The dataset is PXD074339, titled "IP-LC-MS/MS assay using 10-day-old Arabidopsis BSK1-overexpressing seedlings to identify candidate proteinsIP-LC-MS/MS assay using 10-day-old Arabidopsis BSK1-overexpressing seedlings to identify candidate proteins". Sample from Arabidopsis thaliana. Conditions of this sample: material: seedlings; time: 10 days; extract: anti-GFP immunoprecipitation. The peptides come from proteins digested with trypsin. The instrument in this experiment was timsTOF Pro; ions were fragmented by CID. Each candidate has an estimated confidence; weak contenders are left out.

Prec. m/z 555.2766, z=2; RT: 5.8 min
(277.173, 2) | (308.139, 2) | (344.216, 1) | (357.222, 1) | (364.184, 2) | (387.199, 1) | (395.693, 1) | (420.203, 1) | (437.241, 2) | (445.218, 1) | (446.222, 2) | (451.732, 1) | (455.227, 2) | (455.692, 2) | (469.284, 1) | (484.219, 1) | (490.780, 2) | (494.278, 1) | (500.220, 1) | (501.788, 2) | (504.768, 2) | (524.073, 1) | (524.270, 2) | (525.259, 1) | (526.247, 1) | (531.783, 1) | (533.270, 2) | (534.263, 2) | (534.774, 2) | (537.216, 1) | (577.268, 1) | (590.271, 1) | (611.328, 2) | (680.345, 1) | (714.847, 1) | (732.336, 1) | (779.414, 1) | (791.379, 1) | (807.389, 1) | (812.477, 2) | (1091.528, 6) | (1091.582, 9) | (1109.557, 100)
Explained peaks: b4 (445.22), b7 (807.39), y3-NH3 (387.20)
Proposed sequence: RSSNFNTQR, probability 90%
Monoisotopic mass: 1108.5374 Da; Error: +1.2 ppm; Cleavages seen: 2 of 8; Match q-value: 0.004; Measured neutral mass: 1108.539 Da; Order taken from the database: R1-N4, F5-T7, Q8-R9